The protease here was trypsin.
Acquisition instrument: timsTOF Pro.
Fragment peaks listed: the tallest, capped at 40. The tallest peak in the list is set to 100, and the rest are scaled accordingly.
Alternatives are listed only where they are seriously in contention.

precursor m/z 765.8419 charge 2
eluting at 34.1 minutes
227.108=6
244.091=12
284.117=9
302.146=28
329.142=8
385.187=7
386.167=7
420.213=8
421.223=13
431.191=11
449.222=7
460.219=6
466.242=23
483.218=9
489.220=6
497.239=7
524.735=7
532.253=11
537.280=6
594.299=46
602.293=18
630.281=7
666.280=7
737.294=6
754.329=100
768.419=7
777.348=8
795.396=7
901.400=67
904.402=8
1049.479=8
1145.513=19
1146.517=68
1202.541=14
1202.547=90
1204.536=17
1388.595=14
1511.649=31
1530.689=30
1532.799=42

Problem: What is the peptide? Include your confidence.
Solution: AAGEGPFFC(+57.02)GAGAYR
Confidence in the match: confident, 99%

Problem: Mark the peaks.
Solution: int(GEG) 244.09, int(GPF) 302.15, b4 329.14, b5 386.17, int(EGPF) 431.19, y4-NH3 449.22, y4 466.24, b6 483.22, y9++ 524.74, y5 537.28, y6 594.30, a7 602.29, b7 630.28, y7-NH3 737.29, y7 754.33, b8 777.35, y8 901.40, y10 1145.51, y11 1202.54, y13 1388.60